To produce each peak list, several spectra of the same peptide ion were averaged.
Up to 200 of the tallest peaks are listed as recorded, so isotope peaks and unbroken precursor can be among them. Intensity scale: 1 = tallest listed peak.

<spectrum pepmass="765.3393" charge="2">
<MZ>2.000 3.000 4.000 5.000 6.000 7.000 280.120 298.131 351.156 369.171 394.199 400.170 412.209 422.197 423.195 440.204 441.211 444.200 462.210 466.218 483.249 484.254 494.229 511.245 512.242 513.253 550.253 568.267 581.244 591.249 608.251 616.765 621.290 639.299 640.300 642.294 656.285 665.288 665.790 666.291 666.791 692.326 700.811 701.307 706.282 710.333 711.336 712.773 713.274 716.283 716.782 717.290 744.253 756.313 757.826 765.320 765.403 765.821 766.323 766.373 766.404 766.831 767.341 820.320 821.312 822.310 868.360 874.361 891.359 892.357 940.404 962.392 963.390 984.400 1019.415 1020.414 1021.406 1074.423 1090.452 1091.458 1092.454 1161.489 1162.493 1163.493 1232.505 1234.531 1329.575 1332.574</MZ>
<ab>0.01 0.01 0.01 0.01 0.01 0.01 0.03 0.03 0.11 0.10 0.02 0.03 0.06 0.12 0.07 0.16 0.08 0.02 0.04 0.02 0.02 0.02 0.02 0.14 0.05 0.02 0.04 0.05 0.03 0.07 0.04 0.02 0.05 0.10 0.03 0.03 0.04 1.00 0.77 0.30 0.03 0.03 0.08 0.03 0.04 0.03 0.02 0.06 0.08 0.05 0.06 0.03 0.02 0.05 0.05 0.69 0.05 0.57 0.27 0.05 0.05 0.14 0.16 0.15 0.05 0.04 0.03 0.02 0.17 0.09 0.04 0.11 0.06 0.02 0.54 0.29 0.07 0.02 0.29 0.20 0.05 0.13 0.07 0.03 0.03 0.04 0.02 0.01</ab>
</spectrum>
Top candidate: EAPAAAGAANDEDEAK - almost certain, 99%
Mods: none
Theoretical neutral mass: 1528.6641 Da
Peak annotations: 665.288 -> y14++, 665.790 -> y14++ iso1, 765.320 -> p++, 765.821 -> p++ iso1, 1019.415 -> y10, 666.291 -> y14++ iso2, 1020.414 -> y10 iso1, 1090.452 -> y11, 766.323 -> p++ iso2, 1091.458 -> y11 iso1, 891.359 -> y8, 440.204 -> b5, 820.320 -> y7, 766.831 -> p++ iso3, 511.245 -> b6, 1161.489 -> y12, 422.197 -> b5-H2O, 962.392 -> y9, 351.156 -> b4-H2O, 369.171 -> b4, 639.299 -> b8, 892.357 -> y8 iso1, 441.211 -> b5 iso1, 700.811 -> y15++, 1162.493 -> y12 iso1, 591.249 -> y5, 423.195 -> b5-H2O iso1, 1021.406 -> y10 iso2, 412.209 -> a5, 963.390 -> y9 iso1, 512.242 -> b6 iso1, 821.312 -> y7 iso1, 1092.454 -> y11 iso2, 756.313 -> p-H2O++, 621.290 -> b8-H2O, 568.267 -> b7, 706.282 -> y6, 608.251 -> y13-NH3++, 550.253 -> b7-H2O, 822.310 -> y7 iso2, 462.210 -> y4, 656.285 -> y14-H2O++, 298.131 -> b3, 280.120 -> b3-H2O, 692.326 -> b9-H2O, 701.307 -> y15++ iso1, 666.791 -> y14++ iso3, 710.333 -> b9, 581.244 -> y12++, 640.300 -> b8 iso1, 1232.505 -> y13, 1163.493 -> y12 iso2, 616.765 -> y13++, 483.249 -> a6, 444.200 -> y4-H2O, 513.253 -> b6 iso2, 711.336 -> b9 iso1, 1329.575 -> y14

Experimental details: This sample is of Zea mays origin. MS2 fragmentation method: CID.